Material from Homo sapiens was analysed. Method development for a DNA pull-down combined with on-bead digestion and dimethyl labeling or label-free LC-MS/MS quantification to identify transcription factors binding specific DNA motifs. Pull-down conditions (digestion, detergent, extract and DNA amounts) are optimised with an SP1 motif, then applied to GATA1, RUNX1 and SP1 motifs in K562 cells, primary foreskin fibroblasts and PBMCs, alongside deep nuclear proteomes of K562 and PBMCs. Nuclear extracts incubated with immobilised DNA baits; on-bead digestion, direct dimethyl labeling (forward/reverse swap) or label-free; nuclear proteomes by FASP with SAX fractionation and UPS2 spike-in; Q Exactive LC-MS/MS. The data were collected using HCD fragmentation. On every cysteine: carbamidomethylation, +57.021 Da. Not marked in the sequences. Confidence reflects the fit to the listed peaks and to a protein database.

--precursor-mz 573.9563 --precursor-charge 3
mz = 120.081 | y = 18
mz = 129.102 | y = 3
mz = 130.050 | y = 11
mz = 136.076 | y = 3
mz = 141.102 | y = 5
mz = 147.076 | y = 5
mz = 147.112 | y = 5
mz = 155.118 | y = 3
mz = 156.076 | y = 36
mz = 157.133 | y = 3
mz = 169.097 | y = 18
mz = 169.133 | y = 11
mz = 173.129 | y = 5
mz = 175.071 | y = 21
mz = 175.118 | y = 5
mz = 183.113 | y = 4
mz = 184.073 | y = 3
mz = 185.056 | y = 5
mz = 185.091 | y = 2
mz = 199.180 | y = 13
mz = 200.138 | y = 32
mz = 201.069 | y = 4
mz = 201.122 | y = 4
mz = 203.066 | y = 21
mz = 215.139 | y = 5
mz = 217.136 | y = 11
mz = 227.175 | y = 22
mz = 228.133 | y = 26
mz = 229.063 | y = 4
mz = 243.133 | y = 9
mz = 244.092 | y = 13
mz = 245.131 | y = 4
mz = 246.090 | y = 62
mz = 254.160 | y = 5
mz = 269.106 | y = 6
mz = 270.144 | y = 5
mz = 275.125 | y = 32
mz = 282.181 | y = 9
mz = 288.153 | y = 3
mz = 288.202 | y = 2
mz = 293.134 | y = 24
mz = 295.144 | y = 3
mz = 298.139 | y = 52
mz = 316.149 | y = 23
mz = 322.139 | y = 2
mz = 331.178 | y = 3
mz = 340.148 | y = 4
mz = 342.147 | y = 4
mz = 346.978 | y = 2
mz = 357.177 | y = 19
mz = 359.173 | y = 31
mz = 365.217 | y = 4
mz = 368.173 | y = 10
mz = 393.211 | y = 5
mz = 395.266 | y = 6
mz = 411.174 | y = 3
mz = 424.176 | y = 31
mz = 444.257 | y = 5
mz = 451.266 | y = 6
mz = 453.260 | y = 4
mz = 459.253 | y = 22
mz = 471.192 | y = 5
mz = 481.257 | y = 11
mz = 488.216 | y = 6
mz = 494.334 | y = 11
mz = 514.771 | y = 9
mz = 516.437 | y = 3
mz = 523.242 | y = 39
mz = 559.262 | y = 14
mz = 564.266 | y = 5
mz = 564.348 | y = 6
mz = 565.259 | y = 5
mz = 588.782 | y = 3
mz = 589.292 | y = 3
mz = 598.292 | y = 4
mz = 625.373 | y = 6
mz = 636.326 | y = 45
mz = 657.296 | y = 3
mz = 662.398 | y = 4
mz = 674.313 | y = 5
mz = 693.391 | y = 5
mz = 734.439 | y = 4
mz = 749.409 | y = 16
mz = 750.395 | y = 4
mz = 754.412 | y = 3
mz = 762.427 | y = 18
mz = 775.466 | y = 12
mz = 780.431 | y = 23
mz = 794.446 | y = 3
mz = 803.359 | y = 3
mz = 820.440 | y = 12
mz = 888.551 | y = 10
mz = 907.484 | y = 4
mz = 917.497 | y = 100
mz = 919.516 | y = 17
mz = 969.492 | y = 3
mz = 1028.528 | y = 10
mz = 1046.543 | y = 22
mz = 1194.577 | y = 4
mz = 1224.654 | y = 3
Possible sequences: {"DSIMNIEPAILVMHH": 0.99}
Chemical formula: C75H122N20O22S2
Bonds covered: 11 of 14
From protein: Integrator complex subunit 3 (INTS3, Q68E01)
Location: 408-422
Protein's organism: Homo sapiens
Measured neutral mass: 1718.847 Da
Annotation:
PA-CO internal	141.10
y1	156.08
PA internal	169.10
SI-CO internal	173.13
a2	175.07
SI-H2O internal	183.11
b2-H2O	185.06
IL-CO internal	199.18
NI-CO internal	200.14
SI internal	201.12
b2	203.07
IE-CO internal	215.14
IM-CO internal	217.14
IL internal	227.18
NI internal	228.13
IE internal	243.13
IM internal	245.13
MN internal	246.09
MH internal	269.11
y2-H2O	275.13
PAI internal	282.18
a3	288.15
y2	293.13
b3-H2O	298.14
b3	316.15
NIE internal	357.18
IMN internal	359.17
VMH internal	368.17
PAIL internal	395.27
y3	424.18
y8++	459.25
LVMH internal	481.26
MNIE internal	488.22
PAILV internal	494.33
y9-H2O++	514.77
y4	523.24
PAILVM internal	625.37
y5	636.33
b6-NH3	657.30
b6	674.31
y6	749.41
y13-H2O++	750.40
b7	803.36
y7	820.44
y8	917.50
y9-H2O	1028.53
y9	1046.54